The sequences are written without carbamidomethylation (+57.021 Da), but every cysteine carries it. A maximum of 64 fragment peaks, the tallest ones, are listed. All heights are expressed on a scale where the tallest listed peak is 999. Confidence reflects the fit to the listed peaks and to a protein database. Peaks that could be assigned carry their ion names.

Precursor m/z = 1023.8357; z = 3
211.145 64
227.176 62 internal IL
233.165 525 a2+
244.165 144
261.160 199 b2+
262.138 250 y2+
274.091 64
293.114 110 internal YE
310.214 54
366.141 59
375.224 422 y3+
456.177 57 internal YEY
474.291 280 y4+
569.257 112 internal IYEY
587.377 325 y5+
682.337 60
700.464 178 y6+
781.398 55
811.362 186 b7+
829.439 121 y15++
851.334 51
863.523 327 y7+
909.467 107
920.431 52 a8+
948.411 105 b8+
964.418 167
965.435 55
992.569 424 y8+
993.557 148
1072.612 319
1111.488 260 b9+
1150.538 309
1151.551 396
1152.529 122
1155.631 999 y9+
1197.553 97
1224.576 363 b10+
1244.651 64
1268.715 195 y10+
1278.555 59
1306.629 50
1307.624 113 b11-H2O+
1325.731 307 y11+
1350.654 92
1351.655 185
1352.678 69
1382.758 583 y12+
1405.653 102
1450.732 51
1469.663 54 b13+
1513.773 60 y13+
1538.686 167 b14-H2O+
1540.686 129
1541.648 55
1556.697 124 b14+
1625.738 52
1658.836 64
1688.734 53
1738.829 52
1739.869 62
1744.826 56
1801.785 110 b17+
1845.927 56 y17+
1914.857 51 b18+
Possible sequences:
1. FINDYGTHYITSGSMGGIYEYILVIDK 99%
Theoretical neutral mass: 3068.4841 Da | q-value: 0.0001 | Source protein: Complement component C8 alpha chain (C8A, P07357) | Protein positions: 333-359 | Species: Homo sapiens | Precursor neutral mass: 3068.485 Da | Order not fixed by the main ion series: F1-I2, N3-T7, T11-S12, D26-K27

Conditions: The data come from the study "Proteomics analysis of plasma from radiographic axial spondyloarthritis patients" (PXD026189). Derived from Homo sapiens. Experimental condition: material: depleted plasma; time: baseline; treatment: none (pre-treatment); clinical group: axial spondyloarthritis, responder. The peptides come from proteins digested with trypsin. These spectra were measured on Q Exactive HF.